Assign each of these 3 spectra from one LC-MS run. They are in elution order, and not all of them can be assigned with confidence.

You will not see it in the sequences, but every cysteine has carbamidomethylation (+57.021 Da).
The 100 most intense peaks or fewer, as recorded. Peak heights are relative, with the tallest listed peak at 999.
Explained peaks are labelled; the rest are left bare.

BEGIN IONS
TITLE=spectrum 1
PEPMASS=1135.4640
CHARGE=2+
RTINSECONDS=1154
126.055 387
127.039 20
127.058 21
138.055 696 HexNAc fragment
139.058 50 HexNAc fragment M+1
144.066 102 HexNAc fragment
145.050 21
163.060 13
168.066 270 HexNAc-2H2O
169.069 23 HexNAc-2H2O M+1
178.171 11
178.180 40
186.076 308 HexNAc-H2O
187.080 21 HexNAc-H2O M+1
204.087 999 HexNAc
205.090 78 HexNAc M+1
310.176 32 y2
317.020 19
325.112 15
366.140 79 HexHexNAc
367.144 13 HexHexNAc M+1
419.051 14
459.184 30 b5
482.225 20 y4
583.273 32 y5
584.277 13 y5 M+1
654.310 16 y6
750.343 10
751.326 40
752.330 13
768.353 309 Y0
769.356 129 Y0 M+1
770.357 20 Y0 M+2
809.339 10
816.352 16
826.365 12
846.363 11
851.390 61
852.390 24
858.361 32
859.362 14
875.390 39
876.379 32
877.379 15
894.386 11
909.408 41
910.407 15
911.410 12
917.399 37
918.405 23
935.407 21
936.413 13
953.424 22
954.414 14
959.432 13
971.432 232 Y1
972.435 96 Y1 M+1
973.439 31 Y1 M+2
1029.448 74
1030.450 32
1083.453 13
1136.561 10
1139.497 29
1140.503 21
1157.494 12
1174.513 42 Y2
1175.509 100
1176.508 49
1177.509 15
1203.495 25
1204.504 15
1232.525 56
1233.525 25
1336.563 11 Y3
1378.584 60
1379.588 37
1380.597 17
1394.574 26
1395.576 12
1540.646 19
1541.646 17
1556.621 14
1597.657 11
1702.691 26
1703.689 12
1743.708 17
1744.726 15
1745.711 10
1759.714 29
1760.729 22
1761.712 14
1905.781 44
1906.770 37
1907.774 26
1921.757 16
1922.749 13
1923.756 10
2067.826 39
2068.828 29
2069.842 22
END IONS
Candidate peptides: {"N[Glycan:HexNAc5Hex3]ATGDYK": "good, 90%"}

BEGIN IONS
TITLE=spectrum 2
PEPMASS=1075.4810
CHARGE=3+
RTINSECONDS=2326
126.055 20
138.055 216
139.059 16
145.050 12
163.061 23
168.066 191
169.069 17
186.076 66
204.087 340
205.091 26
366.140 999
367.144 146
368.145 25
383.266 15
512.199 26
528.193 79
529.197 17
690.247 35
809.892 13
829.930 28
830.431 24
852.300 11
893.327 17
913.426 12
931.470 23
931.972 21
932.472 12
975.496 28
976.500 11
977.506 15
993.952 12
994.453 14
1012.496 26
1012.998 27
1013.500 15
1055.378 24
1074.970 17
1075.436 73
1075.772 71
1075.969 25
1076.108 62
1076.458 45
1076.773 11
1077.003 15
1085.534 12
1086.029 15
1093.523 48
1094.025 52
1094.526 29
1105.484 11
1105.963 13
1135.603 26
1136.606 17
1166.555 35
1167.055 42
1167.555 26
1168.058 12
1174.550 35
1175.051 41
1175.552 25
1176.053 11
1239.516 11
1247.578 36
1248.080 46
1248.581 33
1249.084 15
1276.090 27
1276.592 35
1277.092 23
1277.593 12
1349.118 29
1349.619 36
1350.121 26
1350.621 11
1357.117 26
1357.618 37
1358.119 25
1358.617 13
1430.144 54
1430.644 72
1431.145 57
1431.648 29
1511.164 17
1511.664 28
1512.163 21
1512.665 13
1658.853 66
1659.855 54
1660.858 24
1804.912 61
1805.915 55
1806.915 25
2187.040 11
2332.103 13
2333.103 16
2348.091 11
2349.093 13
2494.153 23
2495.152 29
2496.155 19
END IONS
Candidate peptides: no peptide assigned

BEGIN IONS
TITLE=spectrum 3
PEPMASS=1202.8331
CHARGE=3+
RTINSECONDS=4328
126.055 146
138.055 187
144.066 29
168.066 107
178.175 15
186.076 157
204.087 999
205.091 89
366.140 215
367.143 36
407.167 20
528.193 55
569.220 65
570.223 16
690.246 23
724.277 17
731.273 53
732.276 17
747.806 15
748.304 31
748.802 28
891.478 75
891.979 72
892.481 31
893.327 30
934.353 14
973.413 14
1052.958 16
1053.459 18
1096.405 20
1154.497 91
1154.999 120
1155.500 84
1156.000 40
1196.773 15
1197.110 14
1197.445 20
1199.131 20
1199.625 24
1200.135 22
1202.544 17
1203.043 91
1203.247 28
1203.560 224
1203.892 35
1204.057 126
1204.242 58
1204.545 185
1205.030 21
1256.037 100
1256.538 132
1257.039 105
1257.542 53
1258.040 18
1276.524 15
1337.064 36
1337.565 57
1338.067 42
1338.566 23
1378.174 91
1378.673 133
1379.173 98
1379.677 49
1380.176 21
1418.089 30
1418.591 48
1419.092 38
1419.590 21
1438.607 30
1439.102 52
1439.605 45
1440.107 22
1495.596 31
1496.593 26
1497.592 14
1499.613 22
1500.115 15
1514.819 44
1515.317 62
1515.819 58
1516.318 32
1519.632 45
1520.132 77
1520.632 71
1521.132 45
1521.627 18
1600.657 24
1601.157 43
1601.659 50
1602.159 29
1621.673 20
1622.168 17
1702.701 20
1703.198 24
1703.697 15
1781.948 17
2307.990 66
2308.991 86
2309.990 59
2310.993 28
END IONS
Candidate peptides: unidentified

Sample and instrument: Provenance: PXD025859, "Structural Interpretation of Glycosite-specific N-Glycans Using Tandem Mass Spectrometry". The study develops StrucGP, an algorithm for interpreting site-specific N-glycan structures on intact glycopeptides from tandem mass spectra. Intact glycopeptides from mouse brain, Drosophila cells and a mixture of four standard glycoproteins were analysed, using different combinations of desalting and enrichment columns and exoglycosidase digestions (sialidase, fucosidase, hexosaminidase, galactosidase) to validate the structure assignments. Proteins reduced (DTT), alkylated (iodoacetamide), trypsin digested twice, desalted on C18/HLB; intact glycopeptides enriched by Oasis MAX and/or ZIC-HILIC in different orders; some treated with exoglycosidases; LC-MS/MS on Orbitrap Fusion Lumos with stepped collision energy. The sample: organism: Mus musculus; material: brain; treatment: sialidase. The sample was digested using trypsin. MS2 spectra: HCD, acquired on Orbitrap Fusion Lumos.